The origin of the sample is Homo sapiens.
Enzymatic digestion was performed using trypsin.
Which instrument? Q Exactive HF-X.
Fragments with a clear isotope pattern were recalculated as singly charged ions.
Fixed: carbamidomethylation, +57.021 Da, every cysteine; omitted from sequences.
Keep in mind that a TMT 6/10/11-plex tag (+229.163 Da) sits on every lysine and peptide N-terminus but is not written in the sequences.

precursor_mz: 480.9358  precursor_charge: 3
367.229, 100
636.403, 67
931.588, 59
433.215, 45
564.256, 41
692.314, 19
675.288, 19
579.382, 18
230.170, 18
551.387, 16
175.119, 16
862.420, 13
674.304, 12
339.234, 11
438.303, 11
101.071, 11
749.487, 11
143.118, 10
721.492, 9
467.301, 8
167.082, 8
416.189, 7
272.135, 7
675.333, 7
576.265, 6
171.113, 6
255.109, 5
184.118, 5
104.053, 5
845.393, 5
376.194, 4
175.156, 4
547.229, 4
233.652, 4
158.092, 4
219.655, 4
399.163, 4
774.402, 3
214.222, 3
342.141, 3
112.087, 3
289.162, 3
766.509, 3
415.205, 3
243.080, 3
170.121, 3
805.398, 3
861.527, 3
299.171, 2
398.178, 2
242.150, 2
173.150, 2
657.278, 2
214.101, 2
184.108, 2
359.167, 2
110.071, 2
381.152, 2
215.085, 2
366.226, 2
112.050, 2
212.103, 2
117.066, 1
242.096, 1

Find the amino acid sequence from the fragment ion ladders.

For precursor m/z 480.9358 and charge 3+: neutral mass 1439.786 Da.

The y ladder begins at 19.018 (water plus a proton) and is read from the C-terminus:
y1 175.119: +156.101 = R
y2 289.162: +114.043 = N
y3 376.194: +87.032 = S
y4 433.215: +57.021 = G
y5 564.256: +131.041 = M
y6 692.314: +128.058 = Q
y7 805.398: +113.084 = L/I
y8 862.420: +57.022 = G
Going from the last y ion to the whole peptide (MH+): 578.37 = a gap (residues unknown)

b ladder, starting at 1.007 for a proton, read from the N-terminus:
b1 367.229: +366.222 = H with the terminal +229.16
b3 579.382: +212.153 = a gap that fits L/I + V (order open)
b4 636.403: +57.021 = G
b5 749.487: +113.084 = L/I

Sequence with mass gaps: H[gap 212.153]GLQMGSNR. L = Leu or Ile.

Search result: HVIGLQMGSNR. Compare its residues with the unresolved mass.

The gap of 212.153 is VI, calculated 212.152.
Total: 1439.787 Da calculated, 1439.786 Da from the precursor.

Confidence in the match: firm, 99%
Ions assigned:
  175.119 y1
  289.162 y2
  376.194 y3
  433.215 y4
  564.256 y5
  692.314 y6
  805.398 y7
  862.420 y8
  367.229 b1
  184.118 b1++
  233.652 b2++
  579.382 b3
  636.403 b4
  749.487 b5
  158.092 y1-NH3
  272.135 y2-NH3
  359.167 y3-NH3
  415.205 y4-H2O
  416.189 y4-NH3
  547.229 y5-NH3
  674.304 y6-H2O
  675.288 y6-NH3
  845.393 y8-NH3
  339.234 a1
  438.303 a2
  551.387 a3
  721.492 a5
  143.118 int. IG-CO
  171.113 int. IG
  242.150 int. LQ
  299.171 int. GLQ
  101.071 Imm-Q
  104.053 Imm-M
  110.071 Imm-H
  112.087 Imm-R-NH3
  230.170 whole tag